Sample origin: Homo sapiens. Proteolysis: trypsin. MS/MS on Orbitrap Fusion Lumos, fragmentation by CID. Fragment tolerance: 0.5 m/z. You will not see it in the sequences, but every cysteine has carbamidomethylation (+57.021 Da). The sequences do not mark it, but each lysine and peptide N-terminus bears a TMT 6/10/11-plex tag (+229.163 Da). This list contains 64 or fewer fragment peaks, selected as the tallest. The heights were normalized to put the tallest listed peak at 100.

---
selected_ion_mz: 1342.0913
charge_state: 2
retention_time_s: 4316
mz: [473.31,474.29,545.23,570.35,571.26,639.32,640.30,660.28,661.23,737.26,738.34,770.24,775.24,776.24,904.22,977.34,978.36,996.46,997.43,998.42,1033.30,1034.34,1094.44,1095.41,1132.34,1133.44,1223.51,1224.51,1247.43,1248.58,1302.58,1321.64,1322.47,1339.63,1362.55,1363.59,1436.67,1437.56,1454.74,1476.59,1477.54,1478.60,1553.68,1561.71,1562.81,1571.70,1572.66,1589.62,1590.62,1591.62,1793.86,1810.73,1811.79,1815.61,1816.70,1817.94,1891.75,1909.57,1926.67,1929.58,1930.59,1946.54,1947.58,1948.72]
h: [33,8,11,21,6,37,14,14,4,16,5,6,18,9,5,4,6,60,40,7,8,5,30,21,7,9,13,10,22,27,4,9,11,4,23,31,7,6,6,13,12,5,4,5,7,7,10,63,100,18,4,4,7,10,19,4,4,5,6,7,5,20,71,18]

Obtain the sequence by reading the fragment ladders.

Precursor m/z = 1342.0913, charge = 2+, neutral mass = 2682.168 Da.

Start at 19.018 (water plus a proton) and follow the y series from the C-terminus:
y2 473.31: +454.29 = a gap that fits K(+229.16) + P (order open)
y(n) 640.30: +166.99 = a gap of unknown composition
y(n) 737.26: +96.96 = P
y(n) 997.43: +260.17 = a gap that fits E + M, or F + L/I, or L/I + M(+15.99), or P + Y (order open)
y(n) 1094.44: +97.01 = P
y(n) 1321.64: +227.20 = a gap that fits A + R, or L/I + N, or Q + V (order open)
y(n) 1436.67: +115.03 = D
From: last y ion; to: whole peptide (MH+); difference: 1246.51 = a gap of unknown composition

The b-ion series, read from the N-terminus, with a start of 1.007 (one proton):
b(n) 545.23: +544.22 = a gap that fits E + W, after taking off the terminal +229.16 (order open)
b(n) 660.28: +115.05 = D
b(n) 775.24: +114.96 = D
b(n) 904.22: +128.98 = E
b(n) 1033.30: +129.08 = E
b(n) 1132.34: +99.04 = V
b(n) 1247.43: +115.09 = D
b(n) 1362.55: +115.12 = D
b(n) 1476.59: +114.04 = N
b(n) 1589.62: +113.03 = L/I
b(n) 1815.61: +225.99 = a gap that fits E + P, or L/I + L/I (order open)

Joining the ladders at b 1815.61 and y 997.43: 128.86 = E
Joining the ladders at b 1815.61 and y 737.26: 131.31 = M

From these steps alone: [gap 544.22]DDEEVDDNLPEMP[gap 166.99][gap 454.29]. L is written for L/I.

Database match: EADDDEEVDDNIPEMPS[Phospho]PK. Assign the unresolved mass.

[TMT6plex]-EAD weighs 544.270, for the gap of 544.22.
S[Phospho] weighs 166.998, for the gap of 166.99.
PK[TMT6plex] weighs 454.311, for the gap of 454.29.
The peptide's calculated mass is 2682.166 Da.

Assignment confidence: 0.99
Identified fragments: [(473.31, "y2 +PK"), (640.30, "y3 +S[Phospho]"), (737.26, "y4 +P"), (997.43, "y6 +EM"), (1094.44, "y7 +P"), (1321.64, "y9 +NI"), (1436.67, "y10 +D"), (545.23, "b3 +EAD"), (660.28, "b4 +D"), (775.24, "b5 +D"), (904.22, "b6 +E"), (1033.30, "b7 +E"), (1132.34, "b8 +V"), (1247.43, "b9 +D"), (1362.55, "b10 +D"), (1476.59, "b11 +N"), (1589.62, "b12 +I"), (1815.61, "b14 +PE"), (639.32, "y4-H3PO4"), (996.46, "y7-H3PO4"), (1223.51, "y9-H3PO4"), (1810.73, "y14-H3PO4"), (1891.75, "y14-NH3"), (1571.70, "b12-H2O"), (1572.66, "b12-NH3"), (1561.71, "a12"), (474.29, "y2 isotope"), (661.23, "b4 isotope"), (738.34, "y4 isotope"), (776.24, "b5 isotope"), (998.42, "y6 isotope"), (1034.34, "b7 isotope"), (1095.41, "y7 isotope"), (1224.51, "y9-H3PO4 isotope"), (1437.56, "y10 isotope"), (1477.54, "b11 isotope")]